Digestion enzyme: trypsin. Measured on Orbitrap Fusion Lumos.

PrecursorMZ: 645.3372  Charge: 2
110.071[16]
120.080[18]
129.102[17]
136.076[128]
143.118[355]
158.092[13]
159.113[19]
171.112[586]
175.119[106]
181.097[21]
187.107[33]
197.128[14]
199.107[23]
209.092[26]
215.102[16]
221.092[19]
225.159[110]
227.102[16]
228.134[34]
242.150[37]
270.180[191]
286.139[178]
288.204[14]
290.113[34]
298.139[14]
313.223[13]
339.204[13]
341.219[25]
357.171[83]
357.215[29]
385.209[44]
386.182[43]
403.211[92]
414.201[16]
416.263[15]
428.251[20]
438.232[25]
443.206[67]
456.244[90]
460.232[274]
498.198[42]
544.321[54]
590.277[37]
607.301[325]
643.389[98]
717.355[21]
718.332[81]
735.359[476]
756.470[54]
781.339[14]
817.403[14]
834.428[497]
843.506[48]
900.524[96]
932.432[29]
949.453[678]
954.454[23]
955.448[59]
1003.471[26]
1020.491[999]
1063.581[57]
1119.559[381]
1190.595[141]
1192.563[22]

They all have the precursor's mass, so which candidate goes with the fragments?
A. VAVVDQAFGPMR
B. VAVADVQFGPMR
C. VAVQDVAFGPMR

B
Matched b and y ions stand at 9 for A, 14 for B and 9 for C.

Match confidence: confident, 99%
Identified fragments:
120.080  immonium F
143.118  a_2
158.092  y_1-NH3
171.112  b_2
175.119  y_1
187.107  DV-CO internal
215.102  DV internal
228.134  VQ internal
242.150  AVA internal
270.180  b_3
286.139  VAD internal
313.223  a_4
341.219  b_4
385.209  VADV internal
386.182  y_3-NH3
403.211  y_3
428.251  a_5
438.232  b_5-H2O
443.206  y_4-NH3
456.244  b_5
460.232  y_4
590.277  y_5-NH3
607.301  y_5
718.332  y_6-NH3
735.359  y_6
817.403  y_7-NH3
834.428  y_7
932.432  y_8-NH3
949.453  y_8
1003.471  y_9-NH3
1020.491  y_9
1119.559  y_10
1190.595  y_11